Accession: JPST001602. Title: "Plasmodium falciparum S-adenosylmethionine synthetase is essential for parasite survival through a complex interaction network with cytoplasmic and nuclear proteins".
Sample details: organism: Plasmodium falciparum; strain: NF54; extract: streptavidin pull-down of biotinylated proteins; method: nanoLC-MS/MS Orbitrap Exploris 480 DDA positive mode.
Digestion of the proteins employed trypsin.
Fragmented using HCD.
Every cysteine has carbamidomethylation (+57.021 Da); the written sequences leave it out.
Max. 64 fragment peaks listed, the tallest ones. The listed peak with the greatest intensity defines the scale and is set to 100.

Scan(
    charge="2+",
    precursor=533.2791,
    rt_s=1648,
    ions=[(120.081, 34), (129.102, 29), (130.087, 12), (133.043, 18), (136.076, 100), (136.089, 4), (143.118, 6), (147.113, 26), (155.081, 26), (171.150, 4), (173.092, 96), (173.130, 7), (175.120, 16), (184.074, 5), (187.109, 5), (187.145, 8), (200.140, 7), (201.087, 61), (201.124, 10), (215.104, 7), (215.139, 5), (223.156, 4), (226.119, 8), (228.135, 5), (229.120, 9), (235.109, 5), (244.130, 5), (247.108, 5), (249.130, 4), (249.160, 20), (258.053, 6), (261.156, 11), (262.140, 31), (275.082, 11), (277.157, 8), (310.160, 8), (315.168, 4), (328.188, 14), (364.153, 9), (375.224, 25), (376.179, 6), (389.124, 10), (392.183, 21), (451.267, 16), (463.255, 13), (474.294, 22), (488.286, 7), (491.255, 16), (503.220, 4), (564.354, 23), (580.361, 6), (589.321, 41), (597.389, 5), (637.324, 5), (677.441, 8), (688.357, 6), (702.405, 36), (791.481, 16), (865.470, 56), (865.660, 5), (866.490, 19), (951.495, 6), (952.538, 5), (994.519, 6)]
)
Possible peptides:
1) AEYLDVIDK (secure, 99%)
Modifications: none; Calculated mass: 1064.5390 Da; Explained intensity: 64%; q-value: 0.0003
Marked peaks: {"129.102": "y1-H2O", "130.087": "y1-NH3", "136.076": "immonium Y", "147.113": "y1", "173.092": "a2", "187.109": "int DV-CO", "201.087": "b2", "201.124": "int LD-CO", "215.104": "int DV", "229.120": "int LD", "244.130": "y2-H2O", "249.160": "int YL-CO", "262.140": "y2", "277.157": "int YL", "328.188": "int LDV", "364.153": "b3", "375.224": "y3", "392.183": "int YLD", "474.294": "y4", "491.255": "int YLDV", "589.321": "y5", "702.405": "y6", "865.470": "y7", "994.519": "y8"}